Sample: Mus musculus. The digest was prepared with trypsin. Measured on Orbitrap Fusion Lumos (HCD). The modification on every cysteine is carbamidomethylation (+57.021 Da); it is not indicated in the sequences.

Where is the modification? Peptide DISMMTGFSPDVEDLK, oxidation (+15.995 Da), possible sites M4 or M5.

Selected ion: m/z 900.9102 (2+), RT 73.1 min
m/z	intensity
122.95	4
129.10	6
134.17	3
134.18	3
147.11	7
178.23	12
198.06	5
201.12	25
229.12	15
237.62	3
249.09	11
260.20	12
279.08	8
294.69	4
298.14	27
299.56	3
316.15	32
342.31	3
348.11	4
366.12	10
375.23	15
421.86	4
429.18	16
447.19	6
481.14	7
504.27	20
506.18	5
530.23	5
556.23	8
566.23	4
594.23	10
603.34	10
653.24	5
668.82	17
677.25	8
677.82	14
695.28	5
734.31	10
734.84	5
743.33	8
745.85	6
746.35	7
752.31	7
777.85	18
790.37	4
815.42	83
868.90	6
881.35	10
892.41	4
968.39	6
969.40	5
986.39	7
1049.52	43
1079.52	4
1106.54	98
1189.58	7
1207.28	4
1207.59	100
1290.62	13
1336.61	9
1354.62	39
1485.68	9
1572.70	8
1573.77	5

The signal assigned to b4 at 447.19, y12++ at 677.82 and y12 at 1354.62 is compatible with M5 and not with M4. The modification resides on M5; written in full, DISMM(+15.99)TGFSPDVEDLK.

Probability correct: 0.99
Explained peaks:
y11 1207.59
y10 1106.54
y7 815.42
y9 1049.52
y12 1354.62
b3 316.15
b3-H2O 298.14
a2 201.12
y4 504.27
y14-H2O++ 777.85
y12-H2O++ 668.82
b4-H2O 429.18
b2 229.12
y3 375.23
y12++ 677.82
y12-CH4SO 1290.62
y2 260.20
M(+15.99)T internal 249.09
y5 603.34
b5 594.23
SMM(+15.99) internal 366.12
b8-H2O 881.35
y12-H2O 1336.61
y13 1485.68
y14 1572.70
y13++ 743.33
PDVED internal 556.23
MM(+15.99) internal 279.08
y1 147.11
y11-H2O 1189.58
b9 986.39
b7 752.31
b4 447.19
b9-H2O 968.39
y1-H2O 129.10
b6 695.28
b5-CH4SO 530.23
a5 566.23
SMM(+15.99)-H2O internal 348.11